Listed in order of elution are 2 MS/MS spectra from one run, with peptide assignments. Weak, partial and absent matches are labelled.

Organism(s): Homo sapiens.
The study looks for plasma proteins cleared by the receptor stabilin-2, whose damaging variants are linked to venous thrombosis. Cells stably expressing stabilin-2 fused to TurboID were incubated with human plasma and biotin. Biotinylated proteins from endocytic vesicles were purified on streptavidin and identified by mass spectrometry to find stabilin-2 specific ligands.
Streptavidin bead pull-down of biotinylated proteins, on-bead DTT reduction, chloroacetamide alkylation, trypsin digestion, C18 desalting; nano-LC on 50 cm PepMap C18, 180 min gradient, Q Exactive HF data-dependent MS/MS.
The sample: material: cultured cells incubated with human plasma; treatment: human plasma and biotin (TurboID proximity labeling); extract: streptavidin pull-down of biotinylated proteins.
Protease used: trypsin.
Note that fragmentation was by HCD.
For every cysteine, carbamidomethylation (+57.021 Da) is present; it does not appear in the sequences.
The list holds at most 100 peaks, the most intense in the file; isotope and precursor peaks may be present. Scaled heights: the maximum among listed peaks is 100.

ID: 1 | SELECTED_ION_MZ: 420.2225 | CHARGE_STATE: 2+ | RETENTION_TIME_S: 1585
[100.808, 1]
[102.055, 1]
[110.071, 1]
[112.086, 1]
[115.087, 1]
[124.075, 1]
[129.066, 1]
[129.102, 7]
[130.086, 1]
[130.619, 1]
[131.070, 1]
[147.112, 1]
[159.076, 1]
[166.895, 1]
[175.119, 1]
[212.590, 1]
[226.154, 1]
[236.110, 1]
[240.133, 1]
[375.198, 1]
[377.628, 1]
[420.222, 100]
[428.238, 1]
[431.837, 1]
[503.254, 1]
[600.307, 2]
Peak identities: 175.119 -> y(1) +R | 375.198 -> y(3) +AE | 503.254 -> y(4) +Q | 600.307 -> y(5) +P | 240.133 -> b(2) +[Gln->pyro-Glu]-QK | 420.222 -> prec++ | 102.055 -> imm E | 112.086 -> imm R-NH3
First choice: [Gln->pyro-Glu]-QKPQAER
Conf.: medium, 80%
Also possible: none

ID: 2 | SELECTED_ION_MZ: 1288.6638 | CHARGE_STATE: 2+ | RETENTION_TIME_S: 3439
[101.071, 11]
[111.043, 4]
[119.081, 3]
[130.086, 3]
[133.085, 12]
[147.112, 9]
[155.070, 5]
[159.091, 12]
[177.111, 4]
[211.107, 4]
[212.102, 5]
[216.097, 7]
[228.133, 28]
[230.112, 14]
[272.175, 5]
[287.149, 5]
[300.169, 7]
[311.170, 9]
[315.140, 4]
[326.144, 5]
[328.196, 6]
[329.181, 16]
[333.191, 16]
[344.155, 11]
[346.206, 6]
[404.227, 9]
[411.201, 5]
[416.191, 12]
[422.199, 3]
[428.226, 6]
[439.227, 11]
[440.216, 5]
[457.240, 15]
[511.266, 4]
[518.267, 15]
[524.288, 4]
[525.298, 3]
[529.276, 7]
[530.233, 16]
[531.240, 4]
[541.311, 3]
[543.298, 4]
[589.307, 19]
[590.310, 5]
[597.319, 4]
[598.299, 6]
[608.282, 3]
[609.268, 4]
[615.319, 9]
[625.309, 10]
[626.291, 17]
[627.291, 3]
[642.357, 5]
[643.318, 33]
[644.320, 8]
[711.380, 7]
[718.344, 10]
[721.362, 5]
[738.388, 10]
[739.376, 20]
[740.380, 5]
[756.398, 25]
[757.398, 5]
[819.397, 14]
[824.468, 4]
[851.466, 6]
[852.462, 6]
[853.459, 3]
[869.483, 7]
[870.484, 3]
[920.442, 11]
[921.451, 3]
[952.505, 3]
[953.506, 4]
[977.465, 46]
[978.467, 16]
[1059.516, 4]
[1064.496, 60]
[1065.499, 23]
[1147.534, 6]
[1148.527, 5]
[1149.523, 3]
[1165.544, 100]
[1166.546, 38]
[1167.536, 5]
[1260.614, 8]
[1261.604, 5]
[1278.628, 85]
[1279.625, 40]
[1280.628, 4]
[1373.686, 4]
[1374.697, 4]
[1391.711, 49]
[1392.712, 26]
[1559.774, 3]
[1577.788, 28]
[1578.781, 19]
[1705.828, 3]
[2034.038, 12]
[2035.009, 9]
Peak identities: nothing assigned
First choice: none found